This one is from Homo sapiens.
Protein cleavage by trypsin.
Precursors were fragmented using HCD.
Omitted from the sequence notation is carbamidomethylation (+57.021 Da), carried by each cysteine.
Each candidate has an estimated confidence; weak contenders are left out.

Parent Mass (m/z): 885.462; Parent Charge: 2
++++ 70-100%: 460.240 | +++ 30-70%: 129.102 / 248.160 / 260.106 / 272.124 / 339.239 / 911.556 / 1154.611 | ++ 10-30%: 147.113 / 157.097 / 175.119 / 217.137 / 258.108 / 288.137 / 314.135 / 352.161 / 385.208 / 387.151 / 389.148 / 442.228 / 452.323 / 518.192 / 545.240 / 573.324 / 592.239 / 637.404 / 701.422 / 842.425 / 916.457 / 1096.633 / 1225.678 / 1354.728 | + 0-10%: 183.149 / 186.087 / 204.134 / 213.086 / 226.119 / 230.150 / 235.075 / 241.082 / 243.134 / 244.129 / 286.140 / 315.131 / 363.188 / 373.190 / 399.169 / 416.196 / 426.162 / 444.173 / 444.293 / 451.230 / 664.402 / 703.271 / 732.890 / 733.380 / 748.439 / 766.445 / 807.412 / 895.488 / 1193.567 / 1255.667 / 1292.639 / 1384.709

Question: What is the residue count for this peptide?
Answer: Residues: 15.

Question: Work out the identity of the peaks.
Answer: 147.113 -> y1+ +K | 248.160 -> y2+ +T | 363.188 -> y3+ +D | 460.240 -> y4+ +P | 573.324 -> y5+ +L | 701.422 -> y6+ +K | 911.556 -> y8+ +PL | 1096.633 -> y10+ +GQ | 1225.678 -> y11+ +E | 1354.728 -> y12+ +E | 807.412 -> y14++ +MQ | 157.097 -> b1+ +[Carbamyl]-I | 288.137 -> b2+ +M | 416.196 -> b3+ +Q | 545.240 -> b4+ +E | 230.150 -> y2-H2O+ | 442.228 -> y4-H2O+ | 732.890 -> y13-H2O++ | 733.380 -> y13-NH3++ | 399.169 -> b3-NH3+ | 129.102 -> a1+ | 186.087 -> int GQ | 213.086 -> int PD | 226.119 -> int QP | 258.108 -> int QE | 260.106 -> int MQ | 314.135 -> int PDT | 315.131 -> int EGQ | 339.239 -> int PLK | 387.151 -> int QEE | 389.148 -> int MQE | 444.173 -> int QEEG | 452.323 -> int PLKL | 518.192 -> int MQEE | 664.402 -> int PLKLPD

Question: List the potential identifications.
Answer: [Carbamyl]-IMQEEGQPLKLPDTK, probability 99%

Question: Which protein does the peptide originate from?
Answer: PAT complex subunit CCDC47 (CCDC47, Q96A33), residues 342 to 356.

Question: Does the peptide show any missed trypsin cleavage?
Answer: Missed sites: 1, after K10.

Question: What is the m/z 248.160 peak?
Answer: The signal at m/z 248.160 is annotated y2+: the last 2 residues (TK), charge 1+.